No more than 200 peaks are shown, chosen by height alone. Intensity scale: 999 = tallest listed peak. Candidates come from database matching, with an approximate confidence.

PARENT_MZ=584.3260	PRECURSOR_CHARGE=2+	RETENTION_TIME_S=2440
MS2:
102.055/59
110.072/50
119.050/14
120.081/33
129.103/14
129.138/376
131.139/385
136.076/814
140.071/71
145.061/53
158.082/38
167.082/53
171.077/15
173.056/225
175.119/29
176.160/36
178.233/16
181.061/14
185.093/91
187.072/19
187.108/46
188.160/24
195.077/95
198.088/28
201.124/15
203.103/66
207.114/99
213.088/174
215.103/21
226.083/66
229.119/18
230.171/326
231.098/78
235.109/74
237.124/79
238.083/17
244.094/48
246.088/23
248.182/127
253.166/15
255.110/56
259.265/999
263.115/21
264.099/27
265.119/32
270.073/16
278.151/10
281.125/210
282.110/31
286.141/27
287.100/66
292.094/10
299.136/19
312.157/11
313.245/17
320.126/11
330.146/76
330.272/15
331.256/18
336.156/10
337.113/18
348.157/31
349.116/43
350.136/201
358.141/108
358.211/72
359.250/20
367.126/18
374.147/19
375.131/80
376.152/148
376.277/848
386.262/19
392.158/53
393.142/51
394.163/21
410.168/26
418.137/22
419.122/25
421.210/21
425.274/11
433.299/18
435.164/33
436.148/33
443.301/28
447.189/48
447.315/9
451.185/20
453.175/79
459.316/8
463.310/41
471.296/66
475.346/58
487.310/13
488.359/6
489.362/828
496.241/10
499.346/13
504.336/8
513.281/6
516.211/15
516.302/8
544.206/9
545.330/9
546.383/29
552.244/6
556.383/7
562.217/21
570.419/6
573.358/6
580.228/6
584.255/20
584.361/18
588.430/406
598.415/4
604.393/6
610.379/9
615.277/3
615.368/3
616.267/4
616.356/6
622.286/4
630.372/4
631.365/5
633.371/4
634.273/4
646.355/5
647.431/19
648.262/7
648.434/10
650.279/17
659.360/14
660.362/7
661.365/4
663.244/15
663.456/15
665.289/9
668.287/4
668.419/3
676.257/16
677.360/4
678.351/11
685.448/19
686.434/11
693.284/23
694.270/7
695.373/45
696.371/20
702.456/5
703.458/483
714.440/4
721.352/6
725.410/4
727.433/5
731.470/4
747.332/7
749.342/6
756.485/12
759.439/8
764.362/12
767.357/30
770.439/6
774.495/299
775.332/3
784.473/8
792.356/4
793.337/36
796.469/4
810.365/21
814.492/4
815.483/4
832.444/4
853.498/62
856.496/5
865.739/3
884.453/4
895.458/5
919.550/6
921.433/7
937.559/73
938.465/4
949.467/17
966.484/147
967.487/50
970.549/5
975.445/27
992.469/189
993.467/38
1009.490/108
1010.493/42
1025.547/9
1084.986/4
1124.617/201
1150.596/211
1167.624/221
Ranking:
  ETYADVIK[TMT6plex]: 99%
Theoretical neutral mass: 1166.6386 Da
Explained intensity: 51%
Protein: Phosphoglycerate kinase (pgk, P40924)
Location: 301-308
Taxon: Bacillus subtilis
Neutral mass: 1166.637 Da
Order not shown by the fragments: E1-T2
Fragment assignments:
102.055,a_1
129.138,reporter
131.139,reporter
136.076,imm. Y
187.072,internal AD
187.108,internal DV-CO
203.103,a_2
207.114,internal YA-CO
213.088,b_2-H2O
215.103,internal DV
230.171,intact tag
231.098,b_2
235.109,internal YA
237.124,internal TY-CO
265.119,internal TY
286.141,internal ADV
336.156,internal TYA
350.136,internal YAD
359.250,y_1-NH3
376.152,b_3-H2O
376.277,y_1
394.163,b_3
447.189,b_4-H2O
451.185,internal TYAD
489.362,y_2
562.217,b_5-H2O
570.419,y_3-H2O
580.228,b_5
588.430,y_3
685.448,y_4-H2O
686.434,y_4-NH3
703.458,y_4
756.485,y_5-H2O
774.495,y_5
919.550,y_6-H2O
937.559,y_6

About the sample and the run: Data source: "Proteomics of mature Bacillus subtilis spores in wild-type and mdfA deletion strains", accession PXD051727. organism=Bacillus subtilis PY79. Digest: trypsin. Spectra were acquired on Orbitrap Fusion.